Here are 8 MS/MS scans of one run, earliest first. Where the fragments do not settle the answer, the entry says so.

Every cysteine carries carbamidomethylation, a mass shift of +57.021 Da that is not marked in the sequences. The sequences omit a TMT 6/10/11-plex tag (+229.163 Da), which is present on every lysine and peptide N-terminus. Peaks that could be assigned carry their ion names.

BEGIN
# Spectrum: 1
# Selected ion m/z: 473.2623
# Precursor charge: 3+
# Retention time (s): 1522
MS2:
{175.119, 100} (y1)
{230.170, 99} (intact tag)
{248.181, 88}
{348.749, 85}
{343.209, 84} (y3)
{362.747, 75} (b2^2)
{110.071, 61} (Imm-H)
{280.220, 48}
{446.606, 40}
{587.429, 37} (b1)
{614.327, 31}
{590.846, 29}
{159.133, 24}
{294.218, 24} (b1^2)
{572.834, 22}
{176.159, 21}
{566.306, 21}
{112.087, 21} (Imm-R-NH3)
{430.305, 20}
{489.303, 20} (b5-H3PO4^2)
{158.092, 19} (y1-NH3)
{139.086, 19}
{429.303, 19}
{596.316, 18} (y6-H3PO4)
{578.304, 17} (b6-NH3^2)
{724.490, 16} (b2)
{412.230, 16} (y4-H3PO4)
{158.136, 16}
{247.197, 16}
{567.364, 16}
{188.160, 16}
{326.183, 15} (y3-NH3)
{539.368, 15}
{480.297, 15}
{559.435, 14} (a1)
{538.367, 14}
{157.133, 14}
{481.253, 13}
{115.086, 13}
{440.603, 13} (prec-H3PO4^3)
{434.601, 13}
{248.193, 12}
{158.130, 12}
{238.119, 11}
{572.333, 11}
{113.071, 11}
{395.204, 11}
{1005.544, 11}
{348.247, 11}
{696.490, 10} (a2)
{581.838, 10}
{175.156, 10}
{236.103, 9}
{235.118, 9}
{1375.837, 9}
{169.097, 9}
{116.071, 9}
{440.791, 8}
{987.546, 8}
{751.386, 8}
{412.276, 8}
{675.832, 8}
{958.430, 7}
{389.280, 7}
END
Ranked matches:
1. KHPSS[Phospho]PAR: 90%
Molecular formula: C53[13C]8H103N16[15N]2O18P
Calculated mass: 1416.7644 Da

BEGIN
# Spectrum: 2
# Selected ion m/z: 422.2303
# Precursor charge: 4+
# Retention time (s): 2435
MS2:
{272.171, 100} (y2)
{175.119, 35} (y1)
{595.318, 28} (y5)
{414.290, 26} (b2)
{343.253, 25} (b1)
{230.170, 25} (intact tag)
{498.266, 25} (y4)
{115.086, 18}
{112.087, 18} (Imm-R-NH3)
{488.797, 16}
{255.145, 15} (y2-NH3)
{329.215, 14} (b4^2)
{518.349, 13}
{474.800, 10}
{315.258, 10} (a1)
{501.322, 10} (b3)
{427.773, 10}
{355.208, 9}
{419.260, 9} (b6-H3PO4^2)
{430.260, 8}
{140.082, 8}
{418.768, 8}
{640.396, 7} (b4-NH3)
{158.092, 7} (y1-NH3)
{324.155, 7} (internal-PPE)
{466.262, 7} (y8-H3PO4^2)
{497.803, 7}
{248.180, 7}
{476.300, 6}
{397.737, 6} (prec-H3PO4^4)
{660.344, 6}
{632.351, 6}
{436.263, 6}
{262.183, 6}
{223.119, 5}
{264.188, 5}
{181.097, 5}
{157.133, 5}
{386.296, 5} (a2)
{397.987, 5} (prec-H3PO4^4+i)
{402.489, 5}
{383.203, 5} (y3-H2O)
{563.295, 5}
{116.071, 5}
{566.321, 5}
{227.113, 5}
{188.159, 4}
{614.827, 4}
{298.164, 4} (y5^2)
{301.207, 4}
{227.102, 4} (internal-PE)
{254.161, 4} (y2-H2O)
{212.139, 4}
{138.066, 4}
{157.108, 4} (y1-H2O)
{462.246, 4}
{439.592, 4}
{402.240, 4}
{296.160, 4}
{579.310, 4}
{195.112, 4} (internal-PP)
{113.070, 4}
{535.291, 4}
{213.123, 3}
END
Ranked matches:
1. LASRPT[Phospho]RPPEPR: 99%
Molecular formula: C67[13C]4H122N22[15N]O22P
Calculated mass: 1684.8977 Da

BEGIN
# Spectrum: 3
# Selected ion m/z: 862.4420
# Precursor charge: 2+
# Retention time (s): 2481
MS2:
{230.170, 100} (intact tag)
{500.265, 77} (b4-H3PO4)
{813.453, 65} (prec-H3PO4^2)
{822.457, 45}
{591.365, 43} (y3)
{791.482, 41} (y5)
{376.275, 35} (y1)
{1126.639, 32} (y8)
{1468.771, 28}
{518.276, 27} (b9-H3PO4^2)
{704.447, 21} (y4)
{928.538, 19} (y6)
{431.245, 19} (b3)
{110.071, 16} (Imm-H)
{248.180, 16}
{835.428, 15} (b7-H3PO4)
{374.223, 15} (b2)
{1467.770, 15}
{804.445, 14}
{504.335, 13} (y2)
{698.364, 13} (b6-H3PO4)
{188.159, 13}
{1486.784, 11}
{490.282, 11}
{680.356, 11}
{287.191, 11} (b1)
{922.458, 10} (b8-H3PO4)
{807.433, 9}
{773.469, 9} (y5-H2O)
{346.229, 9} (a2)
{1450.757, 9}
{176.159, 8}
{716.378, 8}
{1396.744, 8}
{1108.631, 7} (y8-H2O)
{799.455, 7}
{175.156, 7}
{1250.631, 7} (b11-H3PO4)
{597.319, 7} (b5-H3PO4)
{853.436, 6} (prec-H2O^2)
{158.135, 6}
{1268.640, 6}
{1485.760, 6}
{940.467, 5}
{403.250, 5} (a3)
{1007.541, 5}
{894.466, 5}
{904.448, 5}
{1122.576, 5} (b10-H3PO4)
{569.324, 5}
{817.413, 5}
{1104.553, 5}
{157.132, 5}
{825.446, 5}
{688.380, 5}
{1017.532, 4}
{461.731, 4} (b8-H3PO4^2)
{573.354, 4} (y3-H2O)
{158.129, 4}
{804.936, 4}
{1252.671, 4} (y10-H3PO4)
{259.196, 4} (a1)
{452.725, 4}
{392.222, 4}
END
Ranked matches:
1. GSGS[Phospho]PTHSLSQK: 85%
2. GSGSPT[Phospho]HSLSQK: 10%
The doubt is over which residue is modified.
Molecular formula: C64[13C]8H121N18[15N]2O26P
Calculated mass: 1722.8708 Da

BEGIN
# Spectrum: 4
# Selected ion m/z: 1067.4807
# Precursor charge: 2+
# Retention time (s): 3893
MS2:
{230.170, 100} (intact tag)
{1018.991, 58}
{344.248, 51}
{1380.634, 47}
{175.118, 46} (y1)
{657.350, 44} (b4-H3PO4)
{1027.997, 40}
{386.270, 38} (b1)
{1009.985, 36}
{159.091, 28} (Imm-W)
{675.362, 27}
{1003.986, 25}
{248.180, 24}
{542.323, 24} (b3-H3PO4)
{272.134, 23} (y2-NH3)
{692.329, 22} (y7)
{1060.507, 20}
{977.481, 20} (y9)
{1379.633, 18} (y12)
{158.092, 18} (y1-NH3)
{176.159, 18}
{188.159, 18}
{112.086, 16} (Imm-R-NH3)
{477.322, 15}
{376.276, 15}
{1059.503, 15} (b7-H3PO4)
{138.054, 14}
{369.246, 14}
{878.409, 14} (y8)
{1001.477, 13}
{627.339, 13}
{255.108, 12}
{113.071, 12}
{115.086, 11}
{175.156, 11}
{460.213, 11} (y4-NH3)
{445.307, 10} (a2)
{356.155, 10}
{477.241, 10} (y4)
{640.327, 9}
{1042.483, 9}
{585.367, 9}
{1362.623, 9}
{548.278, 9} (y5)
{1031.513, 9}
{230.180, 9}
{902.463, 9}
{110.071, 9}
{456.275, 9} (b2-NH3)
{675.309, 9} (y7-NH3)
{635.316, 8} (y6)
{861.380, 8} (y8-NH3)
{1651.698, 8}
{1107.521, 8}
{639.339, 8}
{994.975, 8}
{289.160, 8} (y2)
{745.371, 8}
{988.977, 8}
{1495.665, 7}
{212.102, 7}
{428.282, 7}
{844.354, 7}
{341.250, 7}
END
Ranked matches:
1. RSS[Phospho]DSWEVWGSASTNR: 90%
2. RS[Phospho]SDSWEVWGSASTNR: 10%
The doubt is over which residue is modified.
Molecular formula: C84[13C]4H134N26[15N]O33P
Calculated mass: 2132.9480 Da

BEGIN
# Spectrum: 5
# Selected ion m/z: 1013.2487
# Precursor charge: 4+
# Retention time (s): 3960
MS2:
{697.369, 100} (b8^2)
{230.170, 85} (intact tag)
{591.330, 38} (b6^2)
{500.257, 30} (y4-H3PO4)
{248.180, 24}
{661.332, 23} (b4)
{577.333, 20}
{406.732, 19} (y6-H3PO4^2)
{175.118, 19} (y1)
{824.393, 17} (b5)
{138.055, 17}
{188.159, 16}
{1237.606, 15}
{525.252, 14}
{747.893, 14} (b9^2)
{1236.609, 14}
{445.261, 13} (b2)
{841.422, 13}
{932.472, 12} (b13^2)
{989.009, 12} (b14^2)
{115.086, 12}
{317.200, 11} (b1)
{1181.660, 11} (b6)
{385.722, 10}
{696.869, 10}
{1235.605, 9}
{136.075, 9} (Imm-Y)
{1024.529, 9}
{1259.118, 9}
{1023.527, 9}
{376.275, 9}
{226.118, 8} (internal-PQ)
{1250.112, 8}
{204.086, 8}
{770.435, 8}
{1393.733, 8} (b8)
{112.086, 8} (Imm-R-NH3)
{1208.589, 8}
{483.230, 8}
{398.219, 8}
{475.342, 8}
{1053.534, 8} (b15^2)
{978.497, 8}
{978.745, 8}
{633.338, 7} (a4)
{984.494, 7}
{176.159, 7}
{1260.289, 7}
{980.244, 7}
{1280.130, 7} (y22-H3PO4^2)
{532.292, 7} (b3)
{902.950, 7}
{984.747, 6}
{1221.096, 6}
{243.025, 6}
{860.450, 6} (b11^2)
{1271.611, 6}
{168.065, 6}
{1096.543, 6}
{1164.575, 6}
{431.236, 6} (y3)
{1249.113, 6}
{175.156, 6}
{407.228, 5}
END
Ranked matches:
1. SQSEYKPDTPQSGLEYSGIQELEDRRS[Phospho]QQR: 95%
Molecular formula: C162[13C]8H272N47[15N]2O63P
Calculated mass: 4048.9533 Da

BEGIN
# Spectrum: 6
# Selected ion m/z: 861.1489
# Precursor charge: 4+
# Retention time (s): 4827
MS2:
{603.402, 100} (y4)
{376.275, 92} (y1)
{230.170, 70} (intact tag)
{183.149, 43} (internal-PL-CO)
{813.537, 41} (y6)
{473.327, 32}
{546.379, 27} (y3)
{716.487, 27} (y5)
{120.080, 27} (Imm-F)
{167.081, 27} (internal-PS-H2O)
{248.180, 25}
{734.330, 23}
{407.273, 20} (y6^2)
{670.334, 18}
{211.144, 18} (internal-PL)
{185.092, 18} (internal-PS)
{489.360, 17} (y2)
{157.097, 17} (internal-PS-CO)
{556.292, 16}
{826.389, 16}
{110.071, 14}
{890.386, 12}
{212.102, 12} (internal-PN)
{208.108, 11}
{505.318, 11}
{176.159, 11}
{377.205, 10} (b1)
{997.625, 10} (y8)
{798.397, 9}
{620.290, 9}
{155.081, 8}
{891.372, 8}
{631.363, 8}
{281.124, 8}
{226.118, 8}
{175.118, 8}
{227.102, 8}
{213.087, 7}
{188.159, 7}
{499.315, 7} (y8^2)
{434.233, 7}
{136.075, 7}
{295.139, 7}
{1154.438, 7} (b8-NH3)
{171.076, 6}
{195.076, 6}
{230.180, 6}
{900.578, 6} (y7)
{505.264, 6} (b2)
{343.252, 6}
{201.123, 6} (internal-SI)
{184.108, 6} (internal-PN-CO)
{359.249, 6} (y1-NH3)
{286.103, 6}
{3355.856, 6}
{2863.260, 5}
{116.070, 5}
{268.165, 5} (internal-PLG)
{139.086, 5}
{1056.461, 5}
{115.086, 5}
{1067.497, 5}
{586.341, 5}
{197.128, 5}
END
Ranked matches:
1. M[Oxidation]QNNSS[Phospho]PSIS[Phospho]PNTSFTSDGSPSPLGGIK: 20%
2. M[Oxidation]QNNSSPS[Phospho]IS[Phospho]PNTSFTSDGSPSPLGGIK: 10%
3. M[Oxidation]QNNSSPSIS[Phospho]PNTSFTSDGS[Phospho]PSPLGGIK: 5%
4. M[Oxidation]QNNSS[Phospho]PSISPNTSFTSDGS[Phospho]PSPLGGIK: 5%
The doubt is over which residue is modified.

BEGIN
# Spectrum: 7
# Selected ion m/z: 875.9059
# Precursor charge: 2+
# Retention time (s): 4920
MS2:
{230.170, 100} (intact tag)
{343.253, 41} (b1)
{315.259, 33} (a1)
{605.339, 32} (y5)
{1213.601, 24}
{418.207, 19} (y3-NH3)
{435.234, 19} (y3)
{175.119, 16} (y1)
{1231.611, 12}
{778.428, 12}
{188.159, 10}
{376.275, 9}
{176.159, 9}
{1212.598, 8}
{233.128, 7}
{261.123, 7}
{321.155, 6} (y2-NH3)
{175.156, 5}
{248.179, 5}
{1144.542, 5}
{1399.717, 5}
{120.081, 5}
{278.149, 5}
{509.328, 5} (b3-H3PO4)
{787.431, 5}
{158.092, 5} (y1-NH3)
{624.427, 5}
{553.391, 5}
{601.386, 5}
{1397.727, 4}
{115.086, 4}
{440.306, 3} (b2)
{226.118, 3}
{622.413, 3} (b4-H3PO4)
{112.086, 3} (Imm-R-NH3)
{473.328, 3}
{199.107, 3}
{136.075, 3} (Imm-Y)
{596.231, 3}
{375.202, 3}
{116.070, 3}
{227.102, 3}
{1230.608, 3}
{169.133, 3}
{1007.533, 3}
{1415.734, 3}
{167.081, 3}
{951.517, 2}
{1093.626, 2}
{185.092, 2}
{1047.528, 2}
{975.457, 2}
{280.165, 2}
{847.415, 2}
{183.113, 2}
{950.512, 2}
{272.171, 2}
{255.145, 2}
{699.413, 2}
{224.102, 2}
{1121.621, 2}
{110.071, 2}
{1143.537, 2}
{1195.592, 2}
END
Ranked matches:
1. LPS[Phospho]LS[Phospho]GSDGIPYR: 55%
2. LPS[Phospho]LSGS[Phospho]DGIPYR: 40%
The doubt is over which residue is modified.

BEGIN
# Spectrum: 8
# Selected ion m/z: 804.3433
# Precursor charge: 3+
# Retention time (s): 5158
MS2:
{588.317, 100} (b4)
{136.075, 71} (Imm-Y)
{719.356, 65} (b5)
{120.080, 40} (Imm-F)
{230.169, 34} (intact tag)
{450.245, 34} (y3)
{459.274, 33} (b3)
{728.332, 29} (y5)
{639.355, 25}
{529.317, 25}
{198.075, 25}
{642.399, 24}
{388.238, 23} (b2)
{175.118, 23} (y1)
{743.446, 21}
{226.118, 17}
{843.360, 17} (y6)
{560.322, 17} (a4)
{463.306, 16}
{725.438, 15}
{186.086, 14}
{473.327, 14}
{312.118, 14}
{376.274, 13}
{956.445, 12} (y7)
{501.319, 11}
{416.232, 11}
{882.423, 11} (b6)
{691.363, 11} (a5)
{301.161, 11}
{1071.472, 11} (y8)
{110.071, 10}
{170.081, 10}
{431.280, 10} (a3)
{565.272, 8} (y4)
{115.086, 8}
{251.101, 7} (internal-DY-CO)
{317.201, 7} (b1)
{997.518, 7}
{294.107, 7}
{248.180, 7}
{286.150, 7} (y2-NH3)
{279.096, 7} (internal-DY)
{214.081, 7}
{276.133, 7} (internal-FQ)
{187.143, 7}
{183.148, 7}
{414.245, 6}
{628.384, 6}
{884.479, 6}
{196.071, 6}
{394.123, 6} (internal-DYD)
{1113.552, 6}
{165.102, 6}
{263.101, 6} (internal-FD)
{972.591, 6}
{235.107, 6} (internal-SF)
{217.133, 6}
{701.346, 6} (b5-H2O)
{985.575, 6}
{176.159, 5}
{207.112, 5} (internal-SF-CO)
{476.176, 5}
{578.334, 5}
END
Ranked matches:
1. SAAEMYGS[Phospho]SFDLDYDFQR: 60%
2. SAAEMYGSS[Phospho]FDLDYDFQR: 35%
The doubt is over which residue is modified.

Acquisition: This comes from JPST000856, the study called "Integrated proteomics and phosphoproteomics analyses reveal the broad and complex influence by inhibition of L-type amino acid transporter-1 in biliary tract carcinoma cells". This one is from Homo sapiens. Sample conditions: strain: KKU-213; material: biliary tract cancer cells; extract: IMAC phosphopeptide enrichment. Cleavage enzyme: trypsin. Tandem mass spectra were obtained on Q Exactive.